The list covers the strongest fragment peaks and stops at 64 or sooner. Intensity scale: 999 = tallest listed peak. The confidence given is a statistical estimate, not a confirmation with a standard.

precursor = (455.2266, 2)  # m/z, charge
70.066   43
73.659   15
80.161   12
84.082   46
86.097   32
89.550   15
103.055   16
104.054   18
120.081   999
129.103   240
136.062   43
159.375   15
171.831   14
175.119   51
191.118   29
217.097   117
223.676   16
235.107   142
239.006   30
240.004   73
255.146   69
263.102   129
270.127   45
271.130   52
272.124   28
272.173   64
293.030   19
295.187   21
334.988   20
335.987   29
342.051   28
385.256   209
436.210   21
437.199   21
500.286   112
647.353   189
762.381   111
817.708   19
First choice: FDFDLPR
How sure: 90%
Modifications: none
Chemical formula: C43H60N10O12
Error: -0.6 ppm
Share of listed intensity explained: 68%
Neutral mass: 908.439 Da
Interpreted peaks: 70.066 (immonium P), 86.097 (immonium L/I), 120.081 (immonium F), 175.119 (y1), 235.107 (a2), 255.146 (y2-NH3), 263.102 (b2), 272.173 (y2), 385.256 (y3), 500.286 (y4), 647.353 (y5), 762.381 (y6)

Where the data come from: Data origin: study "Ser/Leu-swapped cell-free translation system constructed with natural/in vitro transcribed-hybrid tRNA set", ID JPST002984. Recorded for this sample: organism: none (cell-free translation system, Escherichia coli components); material: cell-free translation products (peptides). The proteins were cleaved with trypsin. Note that the data were acquired on Q Exactive with HCD fragmentation.